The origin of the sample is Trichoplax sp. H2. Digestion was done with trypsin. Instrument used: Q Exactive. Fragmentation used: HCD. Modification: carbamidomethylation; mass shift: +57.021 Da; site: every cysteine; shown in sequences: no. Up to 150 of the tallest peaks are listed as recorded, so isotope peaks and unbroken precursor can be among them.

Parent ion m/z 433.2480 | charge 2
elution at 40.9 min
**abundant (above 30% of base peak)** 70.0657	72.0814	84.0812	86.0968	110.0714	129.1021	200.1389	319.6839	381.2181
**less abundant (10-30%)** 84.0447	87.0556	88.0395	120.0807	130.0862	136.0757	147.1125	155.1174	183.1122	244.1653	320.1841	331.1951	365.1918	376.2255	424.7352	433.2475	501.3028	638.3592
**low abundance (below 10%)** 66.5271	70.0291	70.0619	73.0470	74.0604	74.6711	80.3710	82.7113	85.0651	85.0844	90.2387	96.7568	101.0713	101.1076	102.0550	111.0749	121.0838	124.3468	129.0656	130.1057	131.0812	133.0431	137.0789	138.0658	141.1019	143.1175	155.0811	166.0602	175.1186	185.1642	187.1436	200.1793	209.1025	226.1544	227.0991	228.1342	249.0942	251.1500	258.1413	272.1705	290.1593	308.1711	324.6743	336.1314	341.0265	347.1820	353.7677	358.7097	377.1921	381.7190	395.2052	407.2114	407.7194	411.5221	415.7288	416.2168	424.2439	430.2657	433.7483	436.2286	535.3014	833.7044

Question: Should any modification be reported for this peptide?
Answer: No, none.

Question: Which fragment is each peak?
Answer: 147.1125 y1, 244.1653 y2, 331.1951 y3, 430.2657 y4, 501.3028 y5, 638.3592 y6, 319.6839 y6 2+, 376.2255 y7 2+, 228.1342 b2, 365.1918 b3, 436.2286 b4, 535.3014 b5, 129.1021 y1-H2O, 130.0862 y1-NH3, 226.1544 y2-H2O, 347.1820 b3-H2O, 87.0556 a1, 200.1389 a2, 424.2439 precursor-H2O 2+, 424.7352 precursor-NH3 2+, 433.2475 precursor 2+, 209.1025 int. HA, 251.1500 int. LH, 308.1711 int. HAV, 395.2052 int. HAVS, 70.0657 immonium P, 72.0814 immonium V, 84.0812 immonium K-NH3, 86.0968 immonium L/I, 101.1076 immonium K, 110.0714 immonium H, 85.0844 immonium K-NH3 isotope, 111.0749 immonium H isotope, 130.1057 y1-H2O isotope, 320.1841 y6 2+ isotope, 433.7483 precursor 2+ isotope

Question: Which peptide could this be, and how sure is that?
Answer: NLHAVSPK
Estimated confidence: 99%
Other candidates: none in contention

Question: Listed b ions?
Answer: b2, b3, b4 and b5.

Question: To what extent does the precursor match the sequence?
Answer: The theoretical value, m/z 433.2482, yields a relative error of -0.4 ppm.

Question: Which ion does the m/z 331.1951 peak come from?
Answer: Peak m/z 331.1951 -> y3: the last 3 residues (SPK), charge 1+.